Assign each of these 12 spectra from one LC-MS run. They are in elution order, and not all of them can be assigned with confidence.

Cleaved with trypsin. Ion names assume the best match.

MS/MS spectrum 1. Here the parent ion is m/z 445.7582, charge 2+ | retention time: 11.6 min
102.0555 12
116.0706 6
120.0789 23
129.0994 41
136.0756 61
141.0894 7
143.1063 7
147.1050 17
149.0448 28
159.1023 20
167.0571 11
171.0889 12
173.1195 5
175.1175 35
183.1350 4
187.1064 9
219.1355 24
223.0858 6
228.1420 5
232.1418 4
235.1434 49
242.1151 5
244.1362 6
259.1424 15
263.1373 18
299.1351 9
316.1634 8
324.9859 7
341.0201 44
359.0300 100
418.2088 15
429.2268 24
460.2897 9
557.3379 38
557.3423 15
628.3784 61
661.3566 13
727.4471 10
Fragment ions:
  136.0756 Y immonium
  175.1175 y1+
  235.1434 a2+
  263.1373 b2+
  316.1634 b3-H2O+
  460.2897 y4+
  557.3423 y5+
  628.3784 y6+
  727.4471 y7+
Best match: YVAPTALR
Estimated probability: 99%
Not ruled out: -
Calculated mass: 889.5022 Da; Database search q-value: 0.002

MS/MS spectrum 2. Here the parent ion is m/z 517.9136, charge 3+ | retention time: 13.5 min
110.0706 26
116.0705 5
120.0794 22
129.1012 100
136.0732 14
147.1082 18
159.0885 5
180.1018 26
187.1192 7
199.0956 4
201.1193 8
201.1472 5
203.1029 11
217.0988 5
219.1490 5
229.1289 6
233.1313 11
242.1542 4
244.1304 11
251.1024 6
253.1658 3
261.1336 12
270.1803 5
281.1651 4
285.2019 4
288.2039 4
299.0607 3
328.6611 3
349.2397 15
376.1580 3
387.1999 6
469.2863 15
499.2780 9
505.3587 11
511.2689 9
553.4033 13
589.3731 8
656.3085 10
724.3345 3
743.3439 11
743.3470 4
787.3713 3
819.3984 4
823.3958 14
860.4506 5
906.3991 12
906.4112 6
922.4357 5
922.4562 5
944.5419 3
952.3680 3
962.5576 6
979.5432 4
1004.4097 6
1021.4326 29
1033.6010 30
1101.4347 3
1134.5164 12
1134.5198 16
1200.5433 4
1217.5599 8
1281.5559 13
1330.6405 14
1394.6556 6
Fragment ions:
  110.0706 H immonium
  129.1012 a2+
  136.0732 Y immonium
  244.1304 y2-NH3+
  270.1803 b3+
  328.6611 y6++
  656.3085 y6+
  743.3439 y7+
  906.4112 y8+
  1004.4097 y9-NH3+
  1021.4326 y9+
  1134.5164 y10+
  1217.5599 y11-CH4SO+
  1281.5559 y11+
  1330.6405 y12-CH4SO+
  1394.6556 y12+
Best match: GVLM[Oxidation]IDYSHGNSNK with an M+1 precursor
Estimated probability: 99%
Not ruled out: -
Calculated mass: 1549.7195 Da; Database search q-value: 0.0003

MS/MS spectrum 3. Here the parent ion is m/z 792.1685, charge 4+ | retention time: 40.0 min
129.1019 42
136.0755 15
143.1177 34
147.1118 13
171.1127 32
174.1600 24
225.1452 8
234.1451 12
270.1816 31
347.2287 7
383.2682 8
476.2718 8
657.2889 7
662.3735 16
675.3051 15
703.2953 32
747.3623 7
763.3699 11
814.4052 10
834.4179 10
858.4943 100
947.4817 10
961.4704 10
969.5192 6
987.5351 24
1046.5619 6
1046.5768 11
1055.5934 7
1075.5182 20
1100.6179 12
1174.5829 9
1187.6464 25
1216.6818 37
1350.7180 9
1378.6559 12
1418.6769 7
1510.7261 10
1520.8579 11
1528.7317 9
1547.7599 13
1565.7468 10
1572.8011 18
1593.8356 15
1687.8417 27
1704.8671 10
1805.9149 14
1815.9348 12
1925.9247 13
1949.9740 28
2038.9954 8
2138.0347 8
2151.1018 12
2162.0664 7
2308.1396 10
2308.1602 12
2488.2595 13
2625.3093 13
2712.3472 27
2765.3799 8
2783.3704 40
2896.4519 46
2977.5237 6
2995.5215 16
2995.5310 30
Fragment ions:
  129.1019 y1-H2O+
  136.0755 Y immonium
  143.1177 a2+
  147.1118 y1+
  171.1127 b2+
  234.1451 y2+
  270.1816 b3+
  347.2287 y3+
  383.2682 b4+
  476.2718 y4+
  662.3735 y6+
  858.4943 y8+
  969.5192 y9-H2O+
  987.5351 y9+
  1100.6179 y10+
  1187.6464 y11+
  1216.6818 b12+
  1350.7180 y12+
  1593.8356 y14+
  2765.3799 y26-NH3+
  2977.5237 y28-NH3+
Best match: AVVLASHLGRPN[Deamidated]GSPNDKYSLEPVSVELSK with an M+1 precursor
Estimated probability: 70%
Not ruled out: AVVLASHLGRPNGSPN[Deamidated]DKYSLEPVSVELSK with an M+1 precursor - 20%

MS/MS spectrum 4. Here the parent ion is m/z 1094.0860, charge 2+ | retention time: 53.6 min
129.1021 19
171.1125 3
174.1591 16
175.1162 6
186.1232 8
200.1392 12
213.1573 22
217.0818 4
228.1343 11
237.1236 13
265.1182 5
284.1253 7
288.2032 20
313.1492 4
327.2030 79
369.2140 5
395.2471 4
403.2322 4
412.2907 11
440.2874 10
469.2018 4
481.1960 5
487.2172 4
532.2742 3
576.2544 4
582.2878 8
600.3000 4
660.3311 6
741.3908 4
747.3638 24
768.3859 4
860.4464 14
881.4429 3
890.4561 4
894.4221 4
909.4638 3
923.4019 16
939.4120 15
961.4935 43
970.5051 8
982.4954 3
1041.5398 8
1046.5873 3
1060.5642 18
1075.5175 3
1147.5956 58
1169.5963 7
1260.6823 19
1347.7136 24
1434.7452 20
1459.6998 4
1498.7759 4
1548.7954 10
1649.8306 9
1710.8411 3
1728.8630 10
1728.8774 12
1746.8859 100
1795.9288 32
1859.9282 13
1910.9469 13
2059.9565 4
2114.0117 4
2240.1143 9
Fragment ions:
  175.1162 y1+
  200.1392 internal-LN-CO
  213.1573 b2+
  228.1343 internal-LN
  288.2032 y2+
  313.1492 internal-PTN
  327.2030 b3+
  403.2322 y3+
  412.2907 a4+
  440.2874 b4+
  487.2172 internal-PTNSS
  532.2742 y4+
  600.3000 internal-PTNSSI
  660.3311 y5+
  747.3638 y6+
  860.4464 y7+
  909.4638 b9-NH3+
  961.4935 y8+
  1060.5642 y9+
  1147.5956 y10+
  1260.6823 y11+
  1347.7136 y12+
  1434.7452 y13+
  1548.7954 y14+
  1649.8306 y15+
  1728.8774 y16-H2O+
  1746.8859 y16+
Best match: VLNLPTNSSISVTLSQEDLR with an M+1 precursor
Estimated probability: 99%
Not ruled out: -
Calculated mass: 2185.1590 Da; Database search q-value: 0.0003

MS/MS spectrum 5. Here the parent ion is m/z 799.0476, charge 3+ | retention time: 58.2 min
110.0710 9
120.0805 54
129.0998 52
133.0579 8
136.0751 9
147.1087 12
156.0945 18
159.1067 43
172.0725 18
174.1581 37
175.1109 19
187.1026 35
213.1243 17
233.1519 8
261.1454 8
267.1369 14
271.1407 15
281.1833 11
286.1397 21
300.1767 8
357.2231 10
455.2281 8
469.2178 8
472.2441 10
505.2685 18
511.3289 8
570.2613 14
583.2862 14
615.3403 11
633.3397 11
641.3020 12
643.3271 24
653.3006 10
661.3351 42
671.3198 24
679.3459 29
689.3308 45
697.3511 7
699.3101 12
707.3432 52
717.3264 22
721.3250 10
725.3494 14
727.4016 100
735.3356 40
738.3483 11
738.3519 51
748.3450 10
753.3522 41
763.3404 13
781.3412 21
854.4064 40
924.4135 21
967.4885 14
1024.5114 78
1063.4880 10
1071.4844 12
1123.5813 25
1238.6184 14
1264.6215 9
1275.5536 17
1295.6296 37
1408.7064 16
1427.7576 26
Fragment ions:
  110.0710 H immonium
  120.0805 F immonium
  136.0751 Y immonium
  172.0725 b2+
  271.1407 b3+
  469.2178 y4+
  570.2613 y5+
  641.3020 y6+
  721.3250 y7-NH3+
  738.3519 y7+
  748.3450 b7-H2O+
  924.4135 y9+
  1071.4844 y10+
Best match: GNVFANYSTGSILFGEPATNAQH
Estimated probability: 90%
Not ruled out: -
Calculated mass: 2394.1240 Da; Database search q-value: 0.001

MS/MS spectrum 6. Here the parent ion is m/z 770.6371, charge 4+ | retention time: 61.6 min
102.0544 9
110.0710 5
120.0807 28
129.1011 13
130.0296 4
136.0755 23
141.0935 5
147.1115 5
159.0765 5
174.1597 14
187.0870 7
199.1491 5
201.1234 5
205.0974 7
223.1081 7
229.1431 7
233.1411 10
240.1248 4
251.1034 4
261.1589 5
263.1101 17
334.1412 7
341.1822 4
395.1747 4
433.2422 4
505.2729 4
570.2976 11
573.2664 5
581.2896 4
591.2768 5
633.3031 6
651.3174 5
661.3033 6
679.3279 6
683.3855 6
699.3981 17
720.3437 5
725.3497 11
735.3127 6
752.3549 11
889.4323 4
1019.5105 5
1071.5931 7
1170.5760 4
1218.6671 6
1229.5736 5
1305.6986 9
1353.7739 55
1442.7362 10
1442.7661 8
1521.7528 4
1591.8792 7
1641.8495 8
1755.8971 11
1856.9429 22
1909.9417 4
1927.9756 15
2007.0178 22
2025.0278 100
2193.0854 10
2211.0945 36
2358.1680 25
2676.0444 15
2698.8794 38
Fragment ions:
  102.0544 E immonium
  110.0710 H immonium
  120.0807 F immonium
  129.1011 y1-H2O+
  136.0755 Y immonium
  147.1115 y1+
  159.0765 internal-TG
  201.1234 internal-SI
  205.0974 internal-FG
  223.1081 a2+
  251.1034 b2+
  261.1589 internal-LF
  334.1412 b3-H2O+
  433.2422 y4+
  570.2976 y5+
  591.2768 b6-H2O+
  683.3855 y6+
  1071.5931 y9+
  1170.5760 y21-H2O++
  1218.6671 y10+
  1305.6986 y11+
  1442.7661 y12+
  1641.8495 y14+
  1755.8971 y15+
  1856.9429 y16+
  1927.9756 y17+
  2007.0178 y18-H2O+
  2025.0278 y18+
  2193.0854 y20-H2O+
  2211.0945 y20+
  2358.1680 y21+
Best match: YSTGSILFGEPATNAQHSFFQLIHQGTK
Estimated probability: 50%
Not ruled out: YSTGSILFGEPATNAQHSFFQLLHQGTK - 50%
The sequence fits with Ile and with Leu.

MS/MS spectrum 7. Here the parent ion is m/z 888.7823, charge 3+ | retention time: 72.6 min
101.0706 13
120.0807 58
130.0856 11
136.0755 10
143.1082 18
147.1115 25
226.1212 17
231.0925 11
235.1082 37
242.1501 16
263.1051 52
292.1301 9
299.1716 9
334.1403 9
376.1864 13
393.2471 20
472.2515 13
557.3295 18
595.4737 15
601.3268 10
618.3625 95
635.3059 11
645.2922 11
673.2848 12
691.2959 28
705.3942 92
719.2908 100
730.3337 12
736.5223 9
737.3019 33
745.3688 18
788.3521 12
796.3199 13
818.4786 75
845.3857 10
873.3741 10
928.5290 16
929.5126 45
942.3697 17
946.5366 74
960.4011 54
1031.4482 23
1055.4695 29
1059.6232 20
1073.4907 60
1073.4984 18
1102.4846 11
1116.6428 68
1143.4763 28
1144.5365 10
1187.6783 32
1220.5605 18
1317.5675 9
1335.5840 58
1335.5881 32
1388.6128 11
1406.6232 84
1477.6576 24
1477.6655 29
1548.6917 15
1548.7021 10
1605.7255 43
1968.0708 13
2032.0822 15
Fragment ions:
  101.0706 Q immonium
  120.0807 F immonium
  130.0856 y1-NH3+
  147.1115 y1+
  235.1082 a2+
  242.1501 internal-IQ
  263.1051 b2+
  299.1716 internal-GIQ
  334.1403 internal-FDA
  376.1864 b3+
  393.2471 y3+
  618.3625 y5+
  705.3942 y6+
  730.3337 b14-H2O++
  818.4786 y7+
  873.3741 b8+
  928.5290 y8-H2O+
  929.5126 y8-NH3+
  946.5366 y8+
  960.4011 b9+
  1055.4695 b10-H2O+
  1059.6232 y9+
  1073.4907 b10+
  1116.6428 y10+
  1187.6783 y11+
  1220.5605 b11+
  1317.5675 b12-H2O+
  1335.5840 b12+
  1388.6128 b13-H2O+
  1406.6232 b13+
  1477.6576 b14+
  1548.6917 b15+
  1605.7255 b16+
Best match: DFLGDTHSSIFDAAAGIQLSPQFVK
Estimated probability: 99%
Not ruled out: -
Calculated mass: 2663.3231 Da; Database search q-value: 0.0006

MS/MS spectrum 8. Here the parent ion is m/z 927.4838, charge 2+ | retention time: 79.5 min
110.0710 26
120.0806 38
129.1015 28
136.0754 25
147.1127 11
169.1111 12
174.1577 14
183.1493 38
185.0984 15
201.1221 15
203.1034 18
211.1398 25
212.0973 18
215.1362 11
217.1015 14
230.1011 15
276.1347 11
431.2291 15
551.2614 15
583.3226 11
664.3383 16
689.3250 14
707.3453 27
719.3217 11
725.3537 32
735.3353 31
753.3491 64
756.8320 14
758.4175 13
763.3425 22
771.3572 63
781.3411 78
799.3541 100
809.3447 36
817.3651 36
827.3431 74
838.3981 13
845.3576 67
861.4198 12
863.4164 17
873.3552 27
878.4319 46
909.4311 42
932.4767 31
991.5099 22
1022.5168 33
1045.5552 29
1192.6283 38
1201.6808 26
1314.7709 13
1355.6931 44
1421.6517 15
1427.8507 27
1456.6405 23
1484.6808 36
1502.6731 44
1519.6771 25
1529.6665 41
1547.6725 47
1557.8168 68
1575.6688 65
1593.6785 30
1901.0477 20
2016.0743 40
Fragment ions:
  129.1015 y1-H2O+
  136.0754 Y immonium
  147.1127 y1+
  707.3453 y7+
  838.3981 y8+
  909.4311 y9+
  1022.5168 y10+
  1192.6283 y12+
  1355.6931 y13+
Best match: MGVPIYGILAMTATATDK with an M+1 precursor
Estimated probability: 90%
Not ruled out: -
Calculated mass: 1851.9474 Da; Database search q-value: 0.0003

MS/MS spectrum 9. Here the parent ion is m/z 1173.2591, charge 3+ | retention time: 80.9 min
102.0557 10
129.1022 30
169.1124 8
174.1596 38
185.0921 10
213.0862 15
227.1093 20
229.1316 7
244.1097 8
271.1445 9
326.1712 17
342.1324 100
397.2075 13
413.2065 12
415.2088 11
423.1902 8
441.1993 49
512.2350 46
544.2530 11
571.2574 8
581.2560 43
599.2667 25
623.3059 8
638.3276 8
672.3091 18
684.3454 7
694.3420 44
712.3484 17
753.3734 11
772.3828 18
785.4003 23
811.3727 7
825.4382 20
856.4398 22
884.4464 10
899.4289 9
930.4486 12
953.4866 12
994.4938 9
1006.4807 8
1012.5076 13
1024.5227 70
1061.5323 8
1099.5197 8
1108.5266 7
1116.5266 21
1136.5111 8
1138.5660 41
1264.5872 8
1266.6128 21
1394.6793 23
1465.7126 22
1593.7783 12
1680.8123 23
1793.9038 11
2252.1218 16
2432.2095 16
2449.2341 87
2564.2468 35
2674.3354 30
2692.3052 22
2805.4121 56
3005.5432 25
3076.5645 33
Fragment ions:
  102.0557 E immonium
  129.1022 y1-H2O+
  185.0921 a2+
  213.0862 b2+
  326.1712 internal-PEV
  342.1324 b3+
  397.2075 internal-PEVA
  415.2088 y3+
  423.1902 b4-H2O+
  441.1993 b4+
  512.2350 b5+
  544.2530 y4+
  581.2560 b6-H2O+
  599.2667 b6+
  672.3091 y5+
  694.3420 b7-H2O+
  712.3484 b7+
  785.4003 y6+
  825.4382 b8+
  856.4398 y7+
  953.4866 b9+
  1024.5227 y9+
  1061.5323 y19++
  1138.5660 y10+
  1266.6128 y11+
  1394.6793 y12+
  1465.7126 y13+
  1593.7783 y14+
  1680.8123 y15+
  1793.9038 y16+
  2432.2095 y22-NH3+
  2449.2341 y22+
  2564.2468 y23+
  2674.3354 y24-H2O+
  2692.3052 y24+
  2805.4121 y25+
  3005.5432 y27+
  3076.5645 y28+
Best match: DPEVASILQDPVMQSILSQAQQNPAALQEHMK with an M+1 precursor
Estimated probability: 99%
Not ruled out: -
Calculated mass: 3515.7389 Da; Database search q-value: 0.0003

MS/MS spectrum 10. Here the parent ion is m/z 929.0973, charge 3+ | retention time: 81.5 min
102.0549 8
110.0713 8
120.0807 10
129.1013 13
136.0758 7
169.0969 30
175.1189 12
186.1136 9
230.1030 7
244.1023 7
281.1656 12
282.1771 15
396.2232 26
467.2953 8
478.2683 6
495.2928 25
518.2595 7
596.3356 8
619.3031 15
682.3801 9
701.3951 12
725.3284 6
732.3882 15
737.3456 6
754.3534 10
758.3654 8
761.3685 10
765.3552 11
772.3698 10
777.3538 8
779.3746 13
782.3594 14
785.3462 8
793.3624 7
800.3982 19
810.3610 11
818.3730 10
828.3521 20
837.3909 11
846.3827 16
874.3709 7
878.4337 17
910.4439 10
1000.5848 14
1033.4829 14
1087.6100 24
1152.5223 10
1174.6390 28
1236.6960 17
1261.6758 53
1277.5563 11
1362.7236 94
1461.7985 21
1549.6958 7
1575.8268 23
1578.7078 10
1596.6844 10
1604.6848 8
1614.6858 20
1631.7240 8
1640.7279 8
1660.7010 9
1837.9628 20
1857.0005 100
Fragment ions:
  102.0549 E immonium
  120.0807 F immonium
  175.1189 y1+
  518.2595 y4+
  619.3031 y5+
  725.3284 b6+
  732.3882 y6+
  1033.4829 y9+
  1152.5223 b10+
  1277.5563 y11+
Best match: LSDDFFIANELIEDEN[Deamidated]GELTEVDR with an M+1 precursor
Estimated probability: 85%
Not ruled out: -
Calculated mass: 2783.2661 Da

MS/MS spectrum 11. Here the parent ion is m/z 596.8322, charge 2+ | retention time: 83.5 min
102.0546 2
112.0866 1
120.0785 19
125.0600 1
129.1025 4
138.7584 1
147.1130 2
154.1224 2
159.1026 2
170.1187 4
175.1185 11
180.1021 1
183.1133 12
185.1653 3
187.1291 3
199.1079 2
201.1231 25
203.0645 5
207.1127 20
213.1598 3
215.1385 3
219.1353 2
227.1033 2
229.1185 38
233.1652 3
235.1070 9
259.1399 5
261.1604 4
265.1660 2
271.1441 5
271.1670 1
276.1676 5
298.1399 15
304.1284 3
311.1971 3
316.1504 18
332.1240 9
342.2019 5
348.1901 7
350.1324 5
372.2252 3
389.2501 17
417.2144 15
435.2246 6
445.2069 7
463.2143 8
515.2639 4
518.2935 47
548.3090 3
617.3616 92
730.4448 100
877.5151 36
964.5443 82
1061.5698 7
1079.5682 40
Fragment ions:
  102.0546 E immonium
  112.0866 R-NH3 immonium
  120.0785 F immonium
  175.1185 y1+
  185.1653 internal-LV-CO
  201.1231 a2+
  203.0645 internal-DS
  207.1127 internal-SF-CO
  213.1598 internal-LV
  215.1385 internal-IT
  229.1185 b2+
  233.1652 internal-FL-CO
  235.1070 internal-SF
  259.1399 y2-NH3+
  261.1604 internal-FL
  276.1676 y2+
  298.1399 b3-H2O+
  316.1504 b3+
  332.1240 internal-DSF-H2O
  342.2019 internal-LVE
  348.1901 internal-SFL
  350.1324 internal-DSF
  372.2252 y3-NH3+
  389.2501 y3+
  435.2246 a4+
  445.2069 b4-H2O+
  463.2143 b4+
  518.2935 y4+
  617.3616 y5+
  730.4448 y6+
  877.5151 y7+
  964.5443 y8+
  1061.5698 y9-H2O+
  1079.5682 y9+
Best match: LDSFLVEITR
Estimated probability: 99%
Not ruled out: -
Calculated mass: 1191.6499 Da; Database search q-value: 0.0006

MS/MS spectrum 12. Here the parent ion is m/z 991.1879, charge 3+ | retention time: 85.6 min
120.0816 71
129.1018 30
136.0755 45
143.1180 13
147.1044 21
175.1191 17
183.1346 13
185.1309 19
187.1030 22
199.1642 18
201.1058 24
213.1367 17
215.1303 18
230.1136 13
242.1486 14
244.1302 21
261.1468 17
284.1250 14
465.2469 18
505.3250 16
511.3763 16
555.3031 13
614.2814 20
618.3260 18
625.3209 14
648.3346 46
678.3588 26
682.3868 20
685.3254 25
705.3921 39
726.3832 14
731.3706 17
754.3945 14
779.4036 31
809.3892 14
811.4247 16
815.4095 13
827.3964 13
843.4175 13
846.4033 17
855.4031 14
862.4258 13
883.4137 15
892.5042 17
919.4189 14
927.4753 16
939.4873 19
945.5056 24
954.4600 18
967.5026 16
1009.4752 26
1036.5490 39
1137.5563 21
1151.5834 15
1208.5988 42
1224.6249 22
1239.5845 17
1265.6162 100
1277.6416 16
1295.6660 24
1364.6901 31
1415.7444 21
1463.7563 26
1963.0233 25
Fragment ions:
  120.0816 F immonium
  175.1191 y1+
  230.1136 internal-TGA
  678.3588 y6+
  682.3868 b7+
  779.4036 y7+
  811.4247 b8+
  892.5042 y8+
  939.4873 b9+
  1036.5490 y10+
  1151.5834 y11+
  1208.5988 y12+
  1224.6249 b12+
  1265.6162 y13+
  1277.6416 b13-H2O+
  1295.6660 b13+
  1364.6901 y14+
  1463.7563 y15+
Best match: QAAANLIEQGIDALVVVGGDGSLTGADLFR with an M+1 precursor
Estimated probability: 99%
Not ruled out: -
Calculated mass: 2969.5458 Da; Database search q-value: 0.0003